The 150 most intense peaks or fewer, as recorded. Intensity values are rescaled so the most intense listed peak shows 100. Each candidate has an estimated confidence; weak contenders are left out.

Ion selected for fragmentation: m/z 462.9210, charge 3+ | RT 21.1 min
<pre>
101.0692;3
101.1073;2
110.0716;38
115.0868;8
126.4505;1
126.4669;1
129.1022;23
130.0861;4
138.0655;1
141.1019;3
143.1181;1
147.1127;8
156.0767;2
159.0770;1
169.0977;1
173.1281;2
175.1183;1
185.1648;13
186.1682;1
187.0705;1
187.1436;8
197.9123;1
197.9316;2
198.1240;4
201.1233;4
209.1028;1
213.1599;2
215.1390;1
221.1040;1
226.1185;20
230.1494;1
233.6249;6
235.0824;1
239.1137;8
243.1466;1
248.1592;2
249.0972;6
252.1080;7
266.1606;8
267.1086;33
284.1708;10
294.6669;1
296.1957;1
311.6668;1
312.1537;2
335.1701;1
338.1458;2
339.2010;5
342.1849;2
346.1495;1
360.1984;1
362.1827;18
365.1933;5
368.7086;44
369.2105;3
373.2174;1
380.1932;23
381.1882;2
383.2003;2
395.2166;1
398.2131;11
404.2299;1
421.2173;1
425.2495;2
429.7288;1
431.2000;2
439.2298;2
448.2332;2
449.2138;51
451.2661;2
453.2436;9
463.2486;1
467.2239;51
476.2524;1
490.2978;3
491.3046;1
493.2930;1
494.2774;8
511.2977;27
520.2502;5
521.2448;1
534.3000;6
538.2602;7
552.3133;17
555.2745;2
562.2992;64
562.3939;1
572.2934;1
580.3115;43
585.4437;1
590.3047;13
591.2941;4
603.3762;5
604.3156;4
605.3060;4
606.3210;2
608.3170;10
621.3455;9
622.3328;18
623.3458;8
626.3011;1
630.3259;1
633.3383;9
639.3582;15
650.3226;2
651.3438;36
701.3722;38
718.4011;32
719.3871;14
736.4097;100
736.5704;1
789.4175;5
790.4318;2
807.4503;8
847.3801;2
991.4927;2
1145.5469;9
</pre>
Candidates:
1) HELSIAPQLNHK, probability 99%
Theoretical neutral mass: 1385.7415 Da | Error: -0.3 ppm | Source protein: Protein kinase domain-containing protein (SMACR_04408, A0A8S8ZN98) | Position in protein: 329-340 | Protein's organism: Sordaria macrospora | Order taken from the database: H1-E2
Identified fragments:
  101.11 imm. K
  110.07 imm. H
  129.10 y1-18
  130.09 y1-17
  141.10 internal AP-28
  147.11 y1
  169.10 internal AP
  173.13 internal LS-28
  198.12 internal PQ-28
  201.12 internal LS
  226.12 internal PQ
  239.11 a2
  249.10 b2-18
  252.11 internal NH
  266.16 y2-18
  267.11 b2
  284.17 y2
  311.67 y5-17^2
  339.20 internal PQL
  360.20 y6-17^2
  362.18 b3-18
  365.19 internal LNH
  368.71 y6^2
  369.21 internal SIAP
  380.19 b3
  381.19 y3-17
  398.21 y3
  404.23 y7^2
  429.73 b8-18^2
  439.23 a4
  449.21 b4-18
  453.24 internal PQLN
  467.22 b4
  494.28 y4-17
  511.30 y4
  552.31 y10-17^2
  562.30 b5-18
  580.31 b5
  590.30 internal PQLNH
  622.33 y5-17
  633.34 b6-18
  639.36 y5
  651.34 b6
  719.39 y6-17
  736.41 y6
  807.45 y7

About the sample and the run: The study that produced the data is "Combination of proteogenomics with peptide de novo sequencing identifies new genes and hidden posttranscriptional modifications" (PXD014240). Material from Sordaria macrospora was analysed. Experimental condition: strain: R19027 (wild type); genotype: wild type; genome: PRJNA391581; material: mycelium; time: 7 days; medium: BMM liquid medium; method: trypsin digestion, pH 8. The protease used was trypsin.